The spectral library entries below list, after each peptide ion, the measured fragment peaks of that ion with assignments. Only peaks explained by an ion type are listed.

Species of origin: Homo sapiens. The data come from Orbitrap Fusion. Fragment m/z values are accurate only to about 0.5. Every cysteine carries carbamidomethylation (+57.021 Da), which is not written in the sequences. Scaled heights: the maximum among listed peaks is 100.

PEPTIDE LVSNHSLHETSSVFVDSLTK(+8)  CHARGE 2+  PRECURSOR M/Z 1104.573
256.2 70 y2+
369.3 39 y3+
456.2 98 y4+
571.4 77 y5+
638.4 100 b6+
647.0 60 b12++
670.2 37 y6+
696.5 45 b13++
733.5 46 b7-H2O+
751.4 47 b7+
770.0 78 b14++
817.4 66 y7+
819.6 44 b15++
888.6 50 b8+
920.7 36 b17++
998.5 74 y18++
1017.6 53 b9+
1095.4 70 parent-H2O++
1191.6 45 y11+
1320.6 56 y12+
1373.7 60 b13-H2O+
1391.7 38 b13+
1457.7 72 y13+
1458.7 65 y13+ isotope
1657.7 41 y15+
Certainty: 0.99

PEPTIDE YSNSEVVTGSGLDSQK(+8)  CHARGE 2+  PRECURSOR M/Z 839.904
155.0 28 y1+
370.1 35 y3+
485.2 20 y4+
563.2 26 b5-H2O+
742.4 20 y7+
799.4 58 y8+
900.4 98 y9+
901.4 41 y9+ isotope
999.5 100 y10+
1000.4 35 y10+ isotope
1098.5 50 y11+
1099.6 24 y11+ isotope
Certainty: 0.99

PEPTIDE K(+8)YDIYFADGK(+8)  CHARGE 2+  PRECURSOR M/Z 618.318
120.1 14 imm. F
136.1 26 imm. Y
137.1 100 y1-H2O+
155.1 15 y1+
194.1 11 y2-H2O+
212.2 49 y2+
272.2 9 a2+
283.1 10 b2-NH3+
327.2 20 y3+
397.2 12 b3-H2O+
398.2 20 y4+ or b3-NH3+
415.2 11 b3+
545.2 23 y5+
609.2 13 parent-H2O++
708.4 18 y6+
709.3 9 y6+ isotope
821.4 14 y7+ or b6-NH3+
936.5 26 y8+
937.5 18 y8+ isotope
1006.5 14 b8-H2O+
1007.5 18 b8-NH3+
1008.5 9 b8-NH3+ isotope
1099.5 22 y9+
1100.5 14 y9+ isotope
Certainty: 0.99

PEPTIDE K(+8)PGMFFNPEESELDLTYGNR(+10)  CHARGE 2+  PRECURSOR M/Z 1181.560
185.1 18 y1+
234.2 18 b2+
356.2 13 y3+
405.2 15 b4-NH3+
422.3 13 b4+
569.4 17 b5+
580.3 14 y10-H2O++
620.4 15 y5+
716.4 22 b6+
733.5 61 y6+
734.4 24 y6+ isotope
813.5 19 b7-NH3+
830.5 34 b7+
848.4 14 y7+
899.5 34 a8+
961.5 14 y8+
1090.6 16 y9+
1172.9 90 parent-H2O++
1177.7 21 y10+
1178.7 15 y10+ isotope
1306.6 16 y11+
1307.6 13 y11+ isotope
1532.7 85 y13+
1533.7 100 y13+ isotope
1629.8 15 b14+
1630.8 14 b14+ isotope
1646.8 28 y14+
1647.7 24 y14+ isotope
1793.8 12 y15+
Certainty: 0.99